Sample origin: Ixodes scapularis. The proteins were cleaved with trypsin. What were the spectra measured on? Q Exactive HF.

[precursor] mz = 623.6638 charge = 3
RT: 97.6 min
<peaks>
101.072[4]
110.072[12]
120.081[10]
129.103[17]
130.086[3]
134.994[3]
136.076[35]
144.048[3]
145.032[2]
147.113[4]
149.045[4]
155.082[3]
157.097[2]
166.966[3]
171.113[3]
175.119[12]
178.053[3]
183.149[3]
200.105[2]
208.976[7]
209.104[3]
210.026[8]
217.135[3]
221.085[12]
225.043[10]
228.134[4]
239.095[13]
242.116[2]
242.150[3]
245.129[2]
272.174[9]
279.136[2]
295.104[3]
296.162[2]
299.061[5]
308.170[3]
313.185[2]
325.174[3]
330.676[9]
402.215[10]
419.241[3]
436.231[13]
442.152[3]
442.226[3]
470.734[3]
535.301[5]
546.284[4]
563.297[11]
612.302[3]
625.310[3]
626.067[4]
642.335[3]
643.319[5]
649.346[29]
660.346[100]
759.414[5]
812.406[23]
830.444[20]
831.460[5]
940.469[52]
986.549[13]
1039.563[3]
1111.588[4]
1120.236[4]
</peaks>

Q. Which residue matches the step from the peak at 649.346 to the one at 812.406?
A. Between the peaks lies a gap of 163.060, matching tyrosine (Y), for which the residue mass is 163.063.

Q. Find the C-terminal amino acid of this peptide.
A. It is arginine (R).

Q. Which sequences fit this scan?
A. HAVQVNYAGVAVPGSPFR
Certainty: very high, 99%

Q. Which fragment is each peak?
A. y(6) 660.346, b(9) 940.469, immonium Y 136.076, b(6) 649.346, b(7) 812.406, y(8) 830.444, internal-GV-CO 129.103, b(4) 436.231, y(10) 986.549, y(1) 175.119, immonium H 110.072, y(5) 563.297, immonium F 120.081, y(3)-NH3 402.215, y(6)^2 330.676, y(7) 759.414, b(5) 535.301, y(6)-NH3 643.319, internal-VQ 228.134, immonium Q 101.072, y(11)-H2O 1039.563, y(3) 419.241, b(9)^2 470.734, b(8)^2 442.226, b(3) 308.170, b(6)^2 325.174, internal-PG 155.082, y(6)-H2O 642.335, b(2) 209.104, internal-AV 171.113, y(4)-NH3^2 245.129, internal-GV 157.097, internal-PGS 242.116